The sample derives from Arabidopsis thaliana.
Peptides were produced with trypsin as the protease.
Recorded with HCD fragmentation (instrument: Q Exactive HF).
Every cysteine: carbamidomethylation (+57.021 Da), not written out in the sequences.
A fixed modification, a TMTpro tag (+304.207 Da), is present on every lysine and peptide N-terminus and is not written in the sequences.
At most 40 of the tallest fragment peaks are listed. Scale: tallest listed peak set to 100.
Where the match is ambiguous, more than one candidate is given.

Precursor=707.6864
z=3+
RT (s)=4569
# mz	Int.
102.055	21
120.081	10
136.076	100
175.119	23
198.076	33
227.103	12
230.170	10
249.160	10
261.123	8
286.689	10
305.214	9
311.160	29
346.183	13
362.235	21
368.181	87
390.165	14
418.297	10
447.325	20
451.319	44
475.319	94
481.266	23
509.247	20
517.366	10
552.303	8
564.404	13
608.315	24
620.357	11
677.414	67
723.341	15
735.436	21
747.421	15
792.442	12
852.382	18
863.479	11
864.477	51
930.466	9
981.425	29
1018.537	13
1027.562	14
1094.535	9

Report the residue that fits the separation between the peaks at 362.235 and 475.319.
Gap 113.084: leucine or isoleucine (L/I), residue mass 113.084.

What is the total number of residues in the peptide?
Its length is 15 residues.

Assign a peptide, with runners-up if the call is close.
GIPYEYIEEDVYGNR
Assignment confidence: confident
Other candidates: n/a

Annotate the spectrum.
mz,ion
102.055,imm. E
136.076,imm. Y
175.119,y1
261.123,internal-PY
305.214,whole tag
346.183,y3
362.235,b1
390.165,internal-PYE
447.325,a2
475.319,b2
509.247,y4
608.315,y5
723.341,y6
735.436,b4
852.382,y7
864.477,b5
981.425,y8

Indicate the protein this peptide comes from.
Glutathione S-transferase U8 (GSTU8, Q9SR36), residues 29 to 43; the same sequence is also encoded elsewhere (other genes: 1).

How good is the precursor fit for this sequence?
Calculation gives m/z 707.6868, hence an error of -0.6 ppm.

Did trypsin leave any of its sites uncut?
None.

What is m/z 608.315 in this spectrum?
What appears at m/z 608.315 is y5, namely the last 5 residues (VYGNR), charge 1+.